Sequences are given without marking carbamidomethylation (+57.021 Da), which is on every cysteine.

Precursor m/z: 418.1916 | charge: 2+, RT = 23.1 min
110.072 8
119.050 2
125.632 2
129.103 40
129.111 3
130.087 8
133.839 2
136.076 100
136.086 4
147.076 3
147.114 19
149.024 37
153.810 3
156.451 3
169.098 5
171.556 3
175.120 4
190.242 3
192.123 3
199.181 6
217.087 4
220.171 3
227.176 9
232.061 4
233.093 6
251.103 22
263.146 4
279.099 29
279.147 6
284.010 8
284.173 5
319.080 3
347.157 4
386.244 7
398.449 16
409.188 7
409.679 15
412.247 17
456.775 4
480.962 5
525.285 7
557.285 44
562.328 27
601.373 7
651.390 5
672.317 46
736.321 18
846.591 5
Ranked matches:
1. YDSWHK | highly likely
Modifications: none; Formula: C39H50N10O11; Calculated mass: 834.3661 Da; Error: +3.1 ppm; Explained intensity: 59%; Backbone bonds with an ion: 4 of 5; Source protein: Cytoplasmic dynein 1 heavy chain 1 (DYNC1H1, Q14204); Position in protein: 1120-1125; Organism: Homo sapiens; Observed mass: 834.369 Da; Stretches of unproven order: S3-W4
Labelled peaks:
136.08	immonium Y
672.32	y5
557.29	y4
129.10	y1-H2O
279.10	b2
251.10	a2
147.11	y1
409.68	p-NH3++
110.07	immonium H
130.09	y1-NH3
409.19	p-H2O++
279.15	y4++
284.17	y2

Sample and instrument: The material is from Homo sapiens. Proteolysis: trypsin. Fragmentation by HCD.